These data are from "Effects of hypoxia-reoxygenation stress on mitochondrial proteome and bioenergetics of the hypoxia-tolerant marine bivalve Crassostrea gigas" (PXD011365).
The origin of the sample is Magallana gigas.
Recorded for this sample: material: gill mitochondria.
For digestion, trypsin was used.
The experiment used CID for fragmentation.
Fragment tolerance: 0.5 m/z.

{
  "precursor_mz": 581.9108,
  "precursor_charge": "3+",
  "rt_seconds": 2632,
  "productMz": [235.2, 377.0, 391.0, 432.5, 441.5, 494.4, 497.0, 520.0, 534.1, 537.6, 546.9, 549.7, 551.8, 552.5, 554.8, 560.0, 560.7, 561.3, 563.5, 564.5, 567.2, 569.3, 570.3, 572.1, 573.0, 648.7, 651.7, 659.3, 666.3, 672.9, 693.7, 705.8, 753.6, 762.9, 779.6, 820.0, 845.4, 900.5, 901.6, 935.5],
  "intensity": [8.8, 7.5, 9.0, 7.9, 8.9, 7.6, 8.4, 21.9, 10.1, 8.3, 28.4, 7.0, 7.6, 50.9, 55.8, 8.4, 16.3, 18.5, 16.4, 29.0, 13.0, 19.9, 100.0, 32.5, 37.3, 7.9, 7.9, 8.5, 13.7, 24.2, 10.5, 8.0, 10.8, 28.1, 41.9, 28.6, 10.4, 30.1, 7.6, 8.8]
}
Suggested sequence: APFDDLGEEM(+15.99)QKM(+15.99)NS
Probability correct: 0.90
Not ruled out: none
Chemical formula: C71H110N18O29S2; Matched intensity: 19%; Backbone bonds with an ion: 5 of 14; Measured neutral mass: 1742.711 Da; Order not shown by the fragments: A1-L6, G7-E8, E9-M10, Q11-M13
Fragment matches: b(10)-18(2+) 552.5 | b(10)(2+) 561.3 | b(6) 659.3 | y(12)-18(2+) 705.8 | b(13)(2+) 762.9 | b(14)(2+) 820.0 | b(8) 845.4